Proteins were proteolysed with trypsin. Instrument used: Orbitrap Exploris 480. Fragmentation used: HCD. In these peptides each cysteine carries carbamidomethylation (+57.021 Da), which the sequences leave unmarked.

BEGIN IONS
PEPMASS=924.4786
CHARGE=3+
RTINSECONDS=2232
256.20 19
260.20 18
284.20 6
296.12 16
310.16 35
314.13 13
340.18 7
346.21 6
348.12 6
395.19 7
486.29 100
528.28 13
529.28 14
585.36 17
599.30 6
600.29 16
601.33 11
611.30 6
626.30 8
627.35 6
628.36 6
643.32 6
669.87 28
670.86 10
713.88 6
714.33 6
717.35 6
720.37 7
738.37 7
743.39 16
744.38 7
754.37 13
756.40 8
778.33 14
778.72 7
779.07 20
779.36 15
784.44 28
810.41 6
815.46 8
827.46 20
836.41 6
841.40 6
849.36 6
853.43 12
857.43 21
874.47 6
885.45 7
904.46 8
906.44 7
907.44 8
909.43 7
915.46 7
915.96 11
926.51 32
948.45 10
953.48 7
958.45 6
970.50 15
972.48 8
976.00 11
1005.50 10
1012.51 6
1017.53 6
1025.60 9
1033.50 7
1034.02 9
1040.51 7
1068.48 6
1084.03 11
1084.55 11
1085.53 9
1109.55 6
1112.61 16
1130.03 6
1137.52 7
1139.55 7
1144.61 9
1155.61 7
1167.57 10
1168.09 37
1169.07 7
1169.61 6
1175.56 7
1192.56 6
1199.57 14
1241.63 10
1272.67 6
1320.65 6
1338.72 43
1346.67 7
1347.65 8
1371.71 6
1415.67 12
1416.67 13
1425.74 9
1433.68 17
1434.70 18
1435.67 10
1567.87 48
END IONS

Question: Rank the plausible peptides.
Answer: LQFK(bio)NLNDFSPESVVNQVPELK - 0.90

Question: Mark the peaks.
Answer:
- y2+, 260.20
- y4+, 486.29
- y5+, 585.36
- y7+, 827.46
- y8+, 926.51
- y9+, 1025.60
- y12+, 1338.72
- y12++, 669.87
- y13+, 1425.74
- b4+, 743.39
- b5+, 857.43
- b6+, 970.50
- b7+, 1084.55
- b8+, 1199.57
- b8++, 600.29
- b9+, 1346.67
- b10+, 1433.68
- b10++, 717.35
- y21-H2O++, 1320.65
- b6-NH3+, 953.48
- b10-H2O+, 1415.67
- b10-NH3+, 1416.67
- b17-NH3++, 1085.53
- internal SPE-H2O, 296.12
- internal SPE, 314.13
- internal PEL, 340.18

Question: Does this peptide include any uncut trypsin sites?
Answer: No, none.

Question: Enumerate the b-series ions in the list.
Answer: b4, b5, b6, b7, b8, b9 and b10.

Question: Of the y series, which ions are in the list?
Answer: y2, y4, y5, y7, y8, y9, y12 and y13.